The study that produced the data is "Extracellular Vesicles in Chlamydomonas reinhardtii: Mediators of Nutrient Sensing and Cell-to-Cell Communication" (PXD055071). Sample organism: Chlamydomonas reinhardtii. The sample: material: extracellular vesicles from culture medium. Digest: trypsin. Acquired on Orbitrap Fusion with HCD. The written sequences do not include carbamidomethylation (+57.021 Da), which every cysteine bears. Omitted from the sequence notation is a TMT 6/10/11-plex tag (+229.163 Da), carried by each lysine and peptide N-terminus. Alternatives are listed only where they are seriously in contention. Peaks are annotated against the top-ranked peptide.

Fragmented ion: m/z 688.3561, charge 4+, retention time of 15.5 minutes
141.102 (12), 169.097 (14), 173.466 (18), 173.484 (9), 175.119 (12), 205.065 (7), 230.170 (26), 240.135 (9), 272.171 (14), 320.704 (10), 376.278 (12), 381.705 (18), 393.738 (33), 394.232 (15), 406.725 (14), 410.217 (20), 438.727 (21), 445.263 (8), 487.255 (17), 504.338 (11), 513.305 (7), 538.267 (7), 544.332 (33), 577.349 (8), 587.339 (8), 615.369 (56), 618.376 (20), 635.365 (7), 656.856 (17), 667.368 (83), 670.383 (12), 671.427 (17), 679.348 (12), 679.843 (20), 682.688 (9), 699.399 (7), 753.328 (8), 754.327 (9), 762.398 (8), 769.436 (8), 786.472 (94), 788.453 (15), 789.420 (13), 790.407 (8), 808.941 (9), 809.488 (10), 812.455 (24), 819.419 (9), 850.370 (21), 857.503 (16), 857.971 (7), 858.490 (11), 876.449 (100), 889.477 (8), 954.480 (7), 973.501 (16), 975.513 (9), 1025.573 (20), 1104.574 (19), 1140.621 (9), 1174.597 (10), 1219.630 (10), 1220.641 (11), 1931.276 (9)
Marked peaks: 504.338 = y2 | 618.376 = y3 | 786.472 = y5 | 393.738 = y5++ | 857.503 = y6 | 513.305 = y8++ | 1140.621 = y9 | 679.843 = y11++ | 445.263 = b3 | 544.332 = b4 | 615.369 = b5 | 762.398 = b6 | 819.419 = b7 | 876.449 = b8 | 973.501 = b9 | 769.436 = y5-NH3 | 812.455 = b8-CH4SO | 240.135 = internal PAA | 230.170 = tag ion
Likeliest peptide: GSAVAM(ox)GGPPPPQAM(ox)DPAAPANKQ, probability 0.99
Mods: oxidation on M6 and oxidation on M15
Precursor mass error: +0.7 ppm
Share of listed intensity explained: 45%
Precursor neutral mass: 2749.395 Da